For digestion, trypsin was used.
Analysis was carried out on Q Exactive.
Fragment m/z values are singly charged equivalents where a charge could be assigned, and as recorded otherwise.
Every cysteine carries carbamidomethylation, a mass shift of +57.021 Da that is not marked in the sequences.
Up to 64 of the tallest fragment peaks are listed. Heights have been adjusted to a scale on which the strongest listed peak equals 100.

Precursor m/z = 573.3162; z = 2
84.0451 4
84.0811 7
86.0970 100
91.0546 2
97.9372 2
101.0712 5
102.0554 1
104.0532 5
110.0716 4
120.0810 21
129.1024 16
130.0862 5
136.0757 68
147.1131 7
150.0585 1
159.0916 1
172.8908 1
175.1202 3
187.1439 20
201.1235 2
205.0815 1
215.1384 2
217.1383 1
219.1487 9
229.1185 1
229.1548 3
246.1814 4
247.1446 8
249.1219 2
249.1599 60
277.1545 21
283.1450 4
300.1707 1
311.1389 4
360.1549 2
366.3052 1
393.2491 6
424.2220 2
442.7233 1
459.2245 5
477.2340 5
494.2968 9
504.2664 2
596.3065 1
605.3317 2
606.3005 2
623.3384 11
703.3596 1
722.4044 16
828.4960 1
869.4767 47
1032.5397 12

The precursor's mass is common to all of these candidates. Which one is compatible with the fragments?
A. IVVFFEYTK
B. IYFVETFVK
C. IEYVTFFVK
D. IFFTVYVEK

B = IYFVETFVK. Count of matched b and y ions: 2 for A, 10 for B, 4 for C and 2 for D.

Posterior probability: 0.99
Ions assigned: 84.0451 [immonium E-H2O]; 84.0811 [immonium K-NH3]; 86.0970 [immonium L/I]; 102.0554 [immonium E]; 120.0810 [immonium F]; 129.1024 [y1-H2O]; 130.0862 [y1-NH3]; 136.0757 [immonium Y]; 147.1131 [y1]; 201.1235 [int VE-CO]; 219.1487 [int FV-CO]; 229.1185 [int VE]; 229.1548 [y2-NH3]; 246.1814 [y2]; 247.1446 [int FV]; 249.1219 [int TF]; 249.1599 [a2]; 277.1545 [b2]; 283.1450 [int YF-CO]; 311.1389 [int YF]; 393.2491 [y3]; 424.2220 [b3]; 477.2340 [int FVET]; 494.2968 [y4]; 605.3317 [y5-H2O]; 623.3384 [y5]; 722.4044 [y6]; 869.4767 [y7]; 1032.5397 [y8]